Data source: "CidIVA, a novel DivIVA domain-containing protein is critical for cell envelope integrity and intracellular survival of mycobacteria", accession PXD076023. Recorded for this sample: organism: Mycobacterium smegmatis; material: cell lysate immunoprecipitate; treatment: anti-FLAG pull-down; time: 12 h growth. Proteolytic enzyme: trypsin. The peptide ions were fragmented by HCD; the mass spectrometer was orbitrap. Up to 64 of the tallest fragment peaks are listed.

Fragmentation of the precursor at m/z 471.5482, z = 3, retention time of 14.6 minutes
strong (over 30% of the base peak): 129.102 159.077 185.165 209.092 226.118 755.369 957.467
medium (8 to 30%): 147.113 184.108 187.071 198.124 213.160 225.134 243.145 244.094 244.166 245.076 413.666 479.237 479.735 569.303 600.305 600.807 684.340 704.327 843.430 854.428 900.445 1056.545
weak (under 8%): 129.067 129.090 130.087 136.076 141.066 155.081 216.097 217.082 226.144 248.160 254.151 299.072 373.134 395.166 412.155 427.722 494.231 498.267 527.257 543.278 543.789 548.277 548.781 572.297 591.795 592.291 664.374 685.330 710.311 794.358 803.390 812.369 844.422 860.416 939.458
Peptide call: DAGADEVADAHVDK (secure, 99%)
Modifications: none | Chemical formula: C57H89N17O25 | Calculated mass: 1411.6216 Da | Precursor error: +0.9 ppm | Bonds covered: 7 of 13 | Measured neutral mass: 1411.623 Da
Identified fragments:
y1-H2O 129.102
y1-NH3 130.087
y1 147.113
a2 159.077
b2 187.071
a3 216.097
b3 244.094
y8²⁺ 427.722
y4 498.267
y5 569.303
y7 755.369
y8 854.428